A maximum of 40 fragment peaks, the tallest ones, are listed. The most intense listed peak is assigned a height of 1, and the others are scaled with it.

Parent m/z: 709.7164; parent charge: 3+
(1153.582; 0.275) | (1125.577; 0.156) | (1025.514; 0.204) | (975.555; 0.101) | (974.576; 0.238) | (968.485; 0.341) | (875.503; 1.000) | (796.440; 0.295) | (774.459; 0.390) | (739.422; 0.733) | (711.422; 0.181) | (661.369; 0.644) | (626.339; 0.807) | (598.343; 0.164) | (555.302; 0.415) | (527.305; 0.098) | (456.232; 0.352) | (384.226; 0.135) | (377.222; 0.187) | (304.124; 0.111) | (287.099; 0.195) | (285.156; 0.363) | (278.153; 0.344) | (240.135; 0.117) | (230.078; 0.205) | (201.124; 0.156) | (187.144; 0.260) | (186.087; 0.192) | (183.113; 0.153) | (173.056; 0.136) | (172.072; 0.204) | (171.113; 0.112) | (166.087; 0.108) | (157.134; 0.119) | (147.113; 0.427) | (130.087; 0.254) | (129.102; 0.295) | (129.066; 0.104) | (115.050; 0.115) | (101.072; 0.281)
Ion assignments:
147.113	y(1)
278.153	y(2)
377.222	y(3)
661.369	y(6)
774.459	y(7)
875.503	y(8)
974.576	y(9)
456.232	b(4)
555.302	b(5)
626.339	b(6)
739.422	b(7)
796.440	b(8)
968.485	b(10)
1025.514	b(11)
1153.582	b(12)
129.102	y(1)-H2O
130.087	y(1)-NH3
527.305	a(5)
598.343	a(6)
711.422	a(7)
1125.577	a(12)
115.050	internal-GG
171.113	internal-VA
172.072	internal-GN
173.056	internal-GD
183.113	internal-VT-H2O
186.087	internal-GQ
201.124	internal-VT
230.078	internal-GGD
285.156	internal-GQV
287.099	internal-GGDG
384.226	internal-GNIV
101.072	Q immonium
Rank 1: RGNQVALGGDGQVTLGNIVMK
Conf.: near certain
Molecular formula: C89H155N29O29S; Calculated monoisotopic mass: 2126.1266 Da; Precursor mass error: +0.4 ppm; Share of listed intensity explained: 92%; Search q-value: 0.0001; From protein: ATP-dependent protease subunit HslV (hslV, Q0KF70); Protein positions: 14-34; Residues whose order the peaks leave open: R1-Q4, G9-D10, G16-I18

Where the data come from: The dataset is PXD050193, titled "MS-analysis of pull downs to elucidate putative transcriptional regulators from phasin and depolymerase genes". Biological source: Cupriavidus necator H16. Sample details: strain: Re2058/pCB113 (derived from H16); material: promoter pull-down eluate from crude protein extract; medium: mineral salts medium with canola oil and urea; treatment: promoter DNA pull-down. Proteins were digested with trypsin. Measured on Q Exactive HF. The peak lists were processed by MaxQuant, which moves fragments of known charge to their 1+ m/z.